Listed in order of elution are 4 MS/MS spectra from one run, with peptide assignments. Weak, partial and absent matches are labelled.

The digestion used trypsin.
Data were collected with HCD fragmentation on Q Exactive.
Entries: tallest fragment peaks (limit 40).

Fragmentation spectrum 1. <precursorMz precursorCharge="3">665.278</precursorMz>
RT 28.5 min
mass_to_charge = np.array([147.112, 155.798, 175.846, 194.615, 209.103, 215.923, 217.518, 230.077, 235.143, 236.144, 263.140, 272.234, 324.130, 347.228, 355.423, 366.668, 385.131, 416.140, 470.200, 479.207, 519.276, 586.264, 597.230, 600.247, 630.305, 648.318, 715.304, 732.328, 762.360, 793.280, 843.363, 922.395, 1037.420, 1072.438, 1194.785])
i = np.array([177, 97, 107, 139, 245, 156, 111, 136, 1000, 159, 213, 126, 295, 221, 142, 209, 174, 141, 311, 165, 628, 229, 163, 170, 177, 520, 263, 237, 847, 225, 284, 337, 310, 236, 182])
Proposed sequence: YVAHDE(+14.02)NNDC(+57.02)NEGDTVK (55%); else YVAHD(+14.02)ENNDC(+57.02)NEGDTVK (10%)
The site of the modification is ambiguous.
Measured neutral mass: 1992.812 Da
Peak labels under the best match: 147.112 y1 +K, 347.228 y3 +TV, 519.276 y5 +GD, 648.318 y6 +E, 762.360 y7 +N, 922.395 y8 +C(+57.02), 1037.420 y9 +D, 263.140 b2 +YV, 586.264 b5 +AHD, 843.363 b7 +E(+14.02)N, 479.207 b8^2 +N, 1072.438 b9 +D, 630.305 y6-H2O, 470.200 b8-H2O^2, 235.143 a2, 209.103 int(AH), 230.077 int(ND), 324.130 int(AHD), 416.140 int(NEGD)

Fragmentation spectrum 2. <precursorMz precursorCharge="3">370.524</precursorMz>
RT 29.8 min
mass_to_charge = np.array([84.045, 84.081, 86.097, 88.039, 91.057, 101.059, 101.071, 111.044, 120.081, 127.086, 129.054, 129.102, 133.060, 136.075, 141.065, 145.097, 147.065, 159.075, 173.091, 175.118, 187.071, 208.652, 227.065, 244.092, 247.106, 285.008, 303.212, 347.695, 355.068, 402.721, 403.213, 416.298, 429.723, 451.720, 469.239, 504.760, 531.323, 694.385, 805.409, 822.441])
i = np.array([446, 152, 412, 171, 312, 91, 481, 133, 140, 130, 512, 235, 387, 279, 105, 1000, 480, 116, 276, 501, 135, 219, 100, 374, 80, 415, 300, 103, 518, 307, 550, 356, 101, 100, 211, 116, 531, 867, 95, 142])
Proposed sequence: TADGFSLDRK (98%)
Modifications: none; Measured neutral mass: 1108.550 Da
Peak labels: 303.212 y2 +RK, 531.323 y4 +LD, 822.441 y7 +GFS, 469.239 y8^2 +D, 504.760 y9^2 +A, 173.091 b2 +TA, 129.102 y1-H2O, 402.721 y7-H2O^2, 403.213 y7-NH3^2, 145.097 a2, 244.092 int(ADG), 84.081 immonium K-NH3, 86.097 immonium L/I, 88.039 immonium D, 120.081 immonium F

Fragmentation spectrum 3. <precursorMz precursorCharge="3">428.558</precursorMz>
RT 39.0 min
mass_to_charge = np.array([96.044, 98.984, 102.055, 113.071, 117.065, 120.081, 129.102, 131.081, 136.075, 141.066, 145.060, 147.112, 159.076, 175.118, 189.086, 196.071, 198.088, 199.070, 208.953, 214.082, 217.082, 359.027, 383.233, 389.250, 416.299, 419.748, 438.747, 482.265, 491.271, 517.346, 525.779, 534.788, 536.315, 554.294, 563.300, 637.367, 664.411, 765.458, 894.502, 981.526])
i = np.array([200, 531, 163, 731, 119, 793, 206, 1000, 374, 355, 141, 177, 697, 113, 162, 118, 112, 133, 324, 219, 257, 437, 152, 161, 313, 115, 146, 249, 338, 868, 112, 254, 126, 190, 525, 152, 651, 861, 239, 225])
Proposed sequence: GTGSSQ(+0.98)TFTIRK (99%)
Modifications: deamidation on Q6; Measured neutral mass: 1282.652 Da
Peak labels: 147.112 y1 +K, 416.299 y3 +IR, 517.346 y4 +T, 664.411 y5 +F, 765.458 y6 +T, 383.233 y6^2, 894.502 y7 +Q(+0.98), 981.526 y8 +S, 491.271 y8^2, 534.788 y9^2 +S, 563.300 y10^2 +G, 159.076 b2 +GT, 129.102 y1-H2O, 438.747 y7-H2O^2, 482.265 y8-H2O^2, 525.779 y9-H2O^2, 554.294 y10-H2O^2, 141.066 b2-H2O, 198.088 b3-H2O, 131.081 a2, 117.065 int(GS-CO), 145.060 int(GS), 189.086 int(SQ(+0.98)-CO), 199.070 int(SQ(+0.98)-H2O), 217.082 int(SQ(+0.98)), 120.081 immonium F

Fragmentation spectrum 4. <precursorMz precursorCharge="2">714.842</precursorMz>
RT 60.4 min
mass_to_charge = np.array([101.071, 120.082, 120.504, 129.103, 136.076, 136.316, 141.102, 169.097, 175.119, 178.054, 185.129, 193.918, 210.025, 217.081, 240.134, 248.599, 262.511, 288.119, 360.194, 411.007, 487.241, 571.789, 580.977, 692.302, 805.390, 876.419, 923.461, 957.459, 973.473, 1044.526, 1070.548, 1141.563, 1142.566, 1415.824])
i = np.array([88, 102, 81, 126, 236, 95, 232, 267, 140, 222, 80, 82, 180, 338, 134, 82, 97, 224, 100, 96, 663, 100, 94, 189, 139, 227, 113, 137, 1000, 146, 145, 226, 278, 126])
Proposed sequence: TDAPAPAVQE(+14.02)MER (30%); else TDAPAPAVQEME(+14.02)R (30%)
The site of the modification is ambiguous.
Measured neutral mass: 1427.669 Da
Peak labels under the best match: 175.119 y1 +R, 805.390 y6, 876.419 y7 +A, 973.473 y8 +P, 487.241 y8^2, 1044.526 y9 +A, 1141.563 y10 +P, 217.081 b2 +TD, 288.119 b3 +A, 141.102 int(AP-CO), 169.097 int(AP), 240.134 int(APA), 101.071 immonium Q, 1142.566 y10 isotope